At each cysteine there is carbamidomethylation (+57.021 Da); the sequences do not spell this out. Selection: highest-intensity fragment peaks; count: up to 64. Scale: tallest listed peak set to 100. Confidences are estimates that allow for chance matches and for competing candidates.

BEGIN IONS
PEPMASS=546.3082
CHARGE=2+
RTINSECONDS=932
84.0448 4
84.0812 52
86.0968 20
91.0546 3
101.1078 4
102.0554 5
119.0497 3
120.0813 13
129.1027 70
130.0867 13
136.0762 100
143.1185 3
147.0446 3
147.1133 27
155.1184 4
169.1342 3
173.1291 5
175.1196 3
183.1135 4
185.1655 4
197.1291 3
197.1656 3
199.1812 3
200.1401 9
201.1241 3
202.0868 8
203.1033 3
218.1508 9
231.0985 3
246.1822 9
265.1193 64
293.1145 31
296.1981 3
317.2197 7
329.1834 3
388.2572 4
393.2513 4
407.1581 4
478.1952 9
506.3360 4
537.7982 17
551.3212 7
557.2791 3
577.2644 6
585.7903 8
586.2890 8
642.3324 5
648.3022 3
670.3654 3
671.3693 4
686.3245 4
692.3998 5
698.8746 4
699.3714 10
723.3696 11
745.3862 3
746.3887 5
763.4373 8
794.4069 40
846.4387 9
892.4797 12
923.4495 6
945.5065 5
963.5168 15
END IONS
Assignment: KAEAGELFVK
Certainty: high
Not ruled out: none
Elemental formula: C50H82N12O15 | Monoisotopic mass: 1090.6023 Da | Precursor error: -0.4 ppm | Bonds covered: 8 of 9 | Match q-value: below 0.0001 | Measured neutral mass: 1090.602 Da | Order taken from the database: G5-E6
Peak identities:
| m/z | ion |
|---|---|
| 147.11 | y1 |
| 246.18 | y2 |
| 393.25 | y3 |
| 506.34 | y4 |
| 692.40 | y6 |
| 763.44 | y7 |
| 892.48 | y8 |
| 963.52 | y9 |
| 200.14 | b2 |
| 329.18 | b3 |
| 586.29 | b6 |
| 699.37 | b7 |
| 846.44 | b8 |
| 945.51 | b9 |
| 129.10 | y1-H2O |
| 130.09 | y1-NH3 |
| 183.11 | b2-NH3 |
| 101.11 | a1 |
| 537.80 | precursor-NH3^2 |
| 84.04 | imm E-H2O |
| 84.08 | imm K-NH3 |
| 86.10 | imm L/I |
| 102.06 | imm E |
| 120.08 | imm F |

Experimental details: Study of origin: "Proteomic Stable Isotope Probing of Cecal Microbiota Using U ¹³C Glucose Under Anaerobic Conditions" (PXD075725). Sample details: organism: mouse cecal microbiota; treatment: 100% U-13C glucose labelling; medium: deoxygenated M9 medium with 0.3 g/L sodium thioglycolate; setting: anaerobic incubation. Protease used: trypsin. MS/MS on Orbitrap Fusion Lumos, fragmentation by HCD.